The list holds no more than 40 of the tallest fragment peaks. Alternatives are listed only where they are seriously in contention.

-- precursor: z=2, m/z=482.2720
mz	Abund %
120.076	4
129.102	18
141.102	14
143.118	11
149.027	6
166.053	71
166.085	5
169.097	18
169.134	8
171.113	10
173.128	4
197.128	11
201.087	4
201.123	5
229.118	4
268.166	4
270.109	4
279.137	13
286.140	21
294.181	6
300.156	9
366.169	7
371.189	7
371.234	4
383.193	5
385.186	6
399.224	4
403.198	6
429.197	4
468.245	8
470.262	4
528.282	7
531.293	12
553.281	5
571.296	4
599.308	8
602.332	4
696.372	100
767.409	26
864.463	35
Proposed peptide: VPAPASFKF
Est. probability: 0.99
Modifications: none
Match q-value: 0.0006
Taxon: Homo sapiens
Order taken from the database: P4-A5, S6-F7
Peak labels: 141.102: internal-PA-CO; 166.085: y1; 169.097: internal-PA; 169.134: a2; 197.128: b2; 268.166: b3; 294.181: y2; 403.198: internal-PASF; 528.282: y4; 531.293: internal-PASFK; 696.372: y6; 767.409: y7; 864.463: y8

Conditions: The sample derives from Homo sapiens. Was there a digestion step? No, the peptides were measured without protease treatment. For these measurements the instrument was Q Exactive.